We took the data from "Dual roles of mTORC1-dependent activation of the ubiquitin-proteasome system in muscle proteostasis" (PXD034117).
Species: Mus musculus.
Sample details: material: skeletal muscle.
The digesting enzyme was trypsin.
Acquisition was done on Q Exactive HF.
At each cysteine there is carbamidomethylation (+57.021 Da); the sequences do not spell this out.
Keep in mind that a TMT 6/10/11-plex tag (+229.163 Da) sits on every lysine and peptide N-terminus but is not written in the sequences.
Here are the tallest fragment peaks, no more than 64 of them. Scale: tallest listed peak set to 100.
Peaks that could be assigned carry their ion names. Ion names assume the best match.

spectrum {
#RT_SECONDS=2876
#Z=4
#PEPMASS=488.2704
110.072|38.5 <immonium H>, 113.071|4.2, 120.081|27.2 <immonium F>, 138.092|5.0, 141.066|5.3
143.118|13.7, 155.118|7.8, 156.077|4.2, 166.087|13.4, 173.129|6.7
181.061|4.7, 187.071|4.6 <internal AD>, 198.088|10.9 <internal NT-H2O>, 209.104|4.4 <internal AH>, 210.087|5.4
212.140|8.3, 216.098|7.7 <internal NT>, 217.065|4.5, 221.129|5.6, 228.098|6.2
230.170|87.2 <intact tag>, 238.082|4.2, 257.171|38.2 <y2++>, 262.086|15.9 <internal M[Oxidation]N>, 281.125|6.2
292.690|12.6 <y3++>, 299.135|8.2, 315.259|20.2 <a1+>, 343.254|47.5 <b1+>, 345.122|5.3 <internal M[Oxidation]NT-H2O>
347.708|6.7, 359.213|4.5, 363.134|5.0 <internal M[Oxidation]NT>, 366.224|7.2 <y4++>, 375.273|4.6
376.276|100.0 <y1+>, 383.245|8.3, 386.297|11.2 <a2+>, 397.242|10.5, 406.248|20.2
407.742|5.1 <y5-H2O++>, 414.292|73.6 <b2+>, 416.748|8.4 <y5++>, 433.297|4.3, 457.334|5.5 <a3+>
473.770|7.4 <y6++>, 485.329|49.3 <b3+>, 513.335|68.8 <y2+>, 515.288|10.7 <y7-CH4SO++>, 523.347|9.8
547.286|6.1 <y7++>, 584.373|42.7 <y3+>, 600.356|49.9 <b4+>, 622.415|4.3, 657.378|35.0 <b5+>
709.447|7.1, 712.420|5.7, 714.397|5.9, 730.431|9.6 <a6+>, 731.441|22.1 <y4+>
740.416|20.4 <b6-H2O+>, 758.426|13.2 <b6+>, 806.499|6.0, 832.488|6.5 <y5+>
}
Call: LAADGTVM[Oxidation]NTFAHK
Confidence: 0.99
Elemental formula: C80[13C]8H142N20[15N]2O25S | Monoisotopic mass: 1949.0446 Da | Precursor mass error: +4.0 ppm | Matched intensity: 81% | Cleavages seen: 13 of 13 | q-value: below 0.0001 | From protein: Heat shock protein beta-7 (Hspb7, P35385) | Location: 111-124 | Neutral mass: 1949.052 Da | Order taken from the database: none